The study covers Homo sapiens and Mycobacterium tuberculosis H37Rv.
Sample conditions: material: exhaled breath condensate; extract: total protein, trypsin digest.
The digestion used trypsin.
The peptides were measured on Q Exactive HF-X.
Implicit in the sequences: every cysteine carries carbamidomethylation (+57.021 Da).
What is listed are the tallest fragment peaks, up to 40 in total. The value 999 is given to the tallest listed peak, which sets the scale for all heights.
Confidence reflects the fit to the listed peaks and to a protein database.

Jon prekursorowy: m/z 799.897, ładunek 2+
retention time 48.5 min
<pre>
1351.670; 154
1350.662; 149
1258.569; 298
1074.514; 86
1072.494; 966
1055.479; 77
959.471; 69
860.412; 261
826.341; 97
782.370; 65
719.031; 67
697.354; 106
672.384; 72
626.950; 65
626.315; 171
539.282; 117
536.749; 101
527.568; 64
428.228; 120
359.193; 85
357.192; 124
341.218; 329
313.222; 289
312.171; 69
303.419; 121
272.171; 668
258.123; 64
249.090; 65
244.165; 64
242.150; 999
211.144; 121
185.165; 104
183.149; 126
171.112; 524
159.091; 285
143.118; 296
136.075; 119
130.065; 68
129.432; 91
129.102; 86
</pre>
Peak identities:
539.282	y4
626.315	y5 +S
697.354	y6 +A
860.412	y7 +Y
1072.494	y9 +PD
536.749	y9^2
1258.569	y10 +W
171.112	b2 +AV
242.150	b3 +A
341.218	b4 +V
129.102	y1-H2O
359.193	y3-NH3
1055.479	y9-NH3
143.118	a2
313.222	a4
357.192	int(AVW)
136.075	imm Y
159.091	imm W
Top candidate: AVAVWPDYASYQTK [near certain, 99%]
PTMs: none | Theoretical neutral mass: 1597.7777 Da | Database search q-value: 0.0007 | Protein: F420H(2)-dependent quinone reductase Rv1558 (Rv1558, P9WP11) | Location: 118-131 | Protein's organism: Mycobacterium tuberculosis | Neutral mass: 1597.779 Da